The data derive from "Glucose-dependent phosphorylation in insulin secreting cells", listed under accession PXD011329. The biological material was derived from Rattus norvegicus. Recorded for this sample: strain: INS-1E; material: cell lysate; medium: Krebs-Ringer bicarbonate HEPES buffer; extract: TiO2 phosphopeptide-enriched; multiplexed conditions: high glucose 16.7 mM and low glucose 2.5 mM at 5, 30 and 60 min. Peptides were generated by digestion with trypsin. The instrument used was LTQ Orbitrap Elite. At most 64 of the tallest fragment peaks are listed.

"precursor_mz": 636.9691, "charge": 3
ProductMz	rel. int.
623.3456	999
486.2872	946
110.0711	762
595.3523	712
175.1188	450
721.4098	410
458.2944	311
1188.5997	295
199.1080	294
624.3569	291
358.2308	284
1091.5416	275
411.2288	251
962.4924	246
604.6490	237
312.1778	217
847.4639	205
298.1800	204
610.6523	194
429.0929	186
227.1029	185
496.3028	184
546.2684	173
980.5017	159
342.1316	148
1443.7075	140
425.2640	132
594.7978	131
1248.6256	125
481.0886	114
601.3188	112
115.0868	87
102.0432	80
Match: [TMT6plex]-QQHPEDGS[Phospho]PQAHIR
Estimated confidence: 99%
Theoretical neutral mass: 1907.8842 Da
Precursor error: +0.6 ppm
Intensity explained: 68%
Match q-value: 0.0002
Protein match: Androgen receptor (Ar, P15207)
Precursor neutral mass: 1907.885 Da
Fragment annotation: 110.0711 -> imm. H; 175.1188 -> y(1); 199.1080 -> int. PE-CO; 227.1029 -> int. PE; 312.1778 -> b(3) 2+; 342.1316 -> int. PED; 358.2308 -> b(1); 425.2640 -> y(3); 458.2944 -> a(2); 486.2872 -> b(2); 496.3028 -> y(4); 546.2684 -> y(10)-H3PO4 2+; 595.3523 -> a(3); 623.3456 -> b(3); 624.3569 -> y(5); 721.4098 -> y(6)